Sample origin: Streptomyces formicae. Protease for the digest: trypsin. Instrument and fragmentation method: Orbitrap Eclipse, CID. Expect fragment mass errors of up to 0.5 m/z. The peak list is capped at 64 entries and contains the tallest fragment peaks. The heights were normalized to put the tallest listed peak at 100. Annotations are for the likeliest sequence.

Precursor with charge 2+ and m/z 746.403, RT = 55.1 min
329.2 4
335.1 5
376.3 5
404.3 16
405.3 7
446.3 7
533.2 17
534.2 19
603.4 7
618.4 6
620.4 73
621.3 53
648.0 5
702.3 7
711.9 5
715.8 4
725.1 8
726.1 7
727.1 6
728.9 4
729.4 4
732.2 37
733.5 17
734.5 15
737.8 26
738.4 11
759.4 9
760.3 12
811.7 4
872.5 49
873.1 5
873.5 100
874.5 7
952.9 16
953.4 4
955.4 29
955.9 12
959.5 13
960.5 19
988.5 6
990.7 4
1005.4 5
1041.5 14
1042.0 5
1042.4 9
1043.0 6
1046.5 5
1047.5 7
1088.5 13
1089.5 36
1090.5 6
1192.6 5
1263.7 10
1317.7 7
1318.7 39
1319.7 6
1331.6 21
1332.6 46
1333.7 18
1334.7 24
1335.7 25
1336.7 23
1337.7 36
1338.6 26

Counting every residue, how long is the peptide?
The peptide has 11 residues.

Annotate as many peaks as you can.
533.2 (y5); 759.4 (y7 +PE); 872.5 (y8 +L); 1088.5 (y10 +TD); 404.3 (b1 +(tmtpro)-V); 620.4 (b3 +TD); 733.5 (b4 +L); 959.5 (b6 +PE); 1317.7 (b10); 603.4 (b3-NH3); 376.3 (a1); 988.5 (a7)

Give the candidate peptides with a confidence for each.
(tmtpro)-VTDLPEGSVDR (probable)

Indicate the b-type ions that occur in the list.
b1, b3, b4, b6 and b10.

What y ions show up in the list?
y5, y7, y8 and y10.

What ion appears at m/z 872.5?
That's y8 at m/z 872.5, in other words the last 8 residues (LPEGSVDR), charge 1+.